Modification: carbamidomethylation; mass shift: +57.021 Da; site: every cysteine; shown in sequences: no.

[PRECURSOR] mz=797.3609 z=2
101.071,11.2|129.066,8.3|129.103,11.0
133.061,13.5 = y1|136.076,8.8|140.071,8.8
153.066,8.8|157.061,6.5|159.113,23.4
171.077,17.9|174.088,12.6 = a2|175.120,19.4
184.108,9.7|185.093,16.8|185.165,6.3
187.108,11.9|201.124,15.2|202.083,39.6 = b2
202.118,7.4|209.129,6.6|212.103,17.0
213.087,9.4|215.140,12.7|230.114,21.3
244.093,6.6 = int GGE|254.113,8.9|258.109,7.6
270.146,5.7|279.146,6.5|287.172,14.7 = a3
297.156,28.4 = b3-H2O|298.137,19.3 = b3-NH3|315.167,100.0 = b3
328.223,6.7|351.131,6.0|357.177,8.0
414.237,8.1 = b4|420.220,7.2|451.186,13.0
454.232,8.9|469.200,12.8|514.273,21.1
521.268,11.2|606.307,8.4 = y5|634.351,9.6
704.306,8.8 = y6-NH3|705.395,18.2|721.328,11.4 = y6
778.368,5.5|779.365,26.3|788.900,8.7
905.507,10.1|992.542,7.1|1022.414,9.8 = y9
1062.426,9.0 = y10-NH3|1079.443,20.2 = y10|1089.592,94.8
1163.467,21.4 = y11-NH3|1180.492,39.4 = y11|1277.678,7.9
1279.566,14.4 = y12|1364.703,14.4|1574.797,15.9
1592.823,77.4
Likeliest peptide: NSLVTGGEDDRMSVN [99%]
PTMs: none | Elemental formula: C62H104N20O27S | Calculated monoisotopic mass: 1592.7100 Da | Error: -1.8 ppm | Matched intensity: 36% | Source protein: Cohesin subunit SA-1 (STAG1, Q8WVM7) | Protein positions: 1050-1064 | Species: Homo sapiens | Observed mass: 1592.707 Da | Order not shown by the fragments: N1-S2, G7-D9, R11-V14

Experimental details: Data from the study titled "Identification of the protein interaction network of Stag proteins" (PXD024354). Derived from Homo sapiens. Recorded for this sample: strain: HCT116 RAD21-mAID-mClover OsTIR1; material: chromatin-bound protein immunoprecipitate. enzyme=trypsin. The spectra were recorded on Q Exactive. Fragment peaks have been charge-reduced to 1+ wherever their charge could be determined.